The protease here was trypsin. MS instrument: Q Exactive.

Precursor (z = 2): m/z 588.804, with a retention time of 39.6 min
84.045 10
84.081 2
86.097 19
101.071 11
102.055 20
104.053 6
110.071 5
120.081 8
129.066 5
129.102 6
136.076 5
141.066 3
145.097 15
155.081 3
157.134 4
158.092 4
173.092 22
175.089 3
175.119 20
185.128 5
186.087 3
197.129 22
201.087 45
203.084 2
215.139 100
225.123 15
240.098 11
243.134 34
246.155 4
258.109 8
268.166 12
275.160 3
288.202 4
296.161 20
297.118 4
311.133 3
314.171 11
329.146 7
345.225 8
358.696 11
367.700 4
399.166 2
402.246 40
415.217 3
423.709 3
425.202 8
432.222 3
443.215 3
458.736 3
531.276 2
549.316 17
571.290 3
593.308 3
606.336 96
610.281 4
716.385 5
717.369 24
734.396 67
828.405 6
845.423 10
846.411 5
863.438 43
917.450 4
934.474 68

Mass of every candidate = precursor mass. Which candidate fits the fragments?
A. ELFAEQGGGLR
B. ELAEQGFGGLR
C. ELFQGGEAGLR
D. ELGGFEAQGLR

Option: B; peptide: ELAEQGFGGLR. The b and y ion matches total 6 for A, 15 for B, 5 for C and 5 for D.

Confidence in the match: confident, 99%
Fragment annotation: 84.045 (Imm-E-H2O), 86.097 (Imm-L/I), 101.071 (Imm-Q), 102.055 (a1+), 120.081 (Imm-F), 157.134 (internal-LA-CO), 158.092 (y1-NH3+), 173.092 (internal-AE-CO), 175.119 (y1+), 185.128 (internal-LA), 186.087 (internal-QG), 201.087 (internal-AE), 215.139 (a2+), 225.123 (b2-H2O+), 240.098 (internal-EQ-H2O), 243.134 (b2+), 258.109 (internal-EQ), 275.160 (y5++), 288.202 (y2+), 296.161 (b3-H2O+), 311.133 (internal-AEQ-H2O), 314.171 (b3+), 329.146 (internal-AEQ), 345.225 (y3+), 367.700 (y7++), 402.246 (y4+), 415.217 (a4+), 423.709 (y8-NH3++), 425.202 (b4-H2O+), 432.222 (y8++), 443.215 (b4+), 458.736 (y9-H2O++), 549.316 (y5+), 606.336 (y6+), 610.281 (b6-H2O+), 717.369 (y7-NH3+), 734.396 (y7+), 845.423 (y8-H2O+), 846.411 (y8-NH3+), 863.438 (y8+), 917.450 (y9-NH3+), 934.474 (y9+)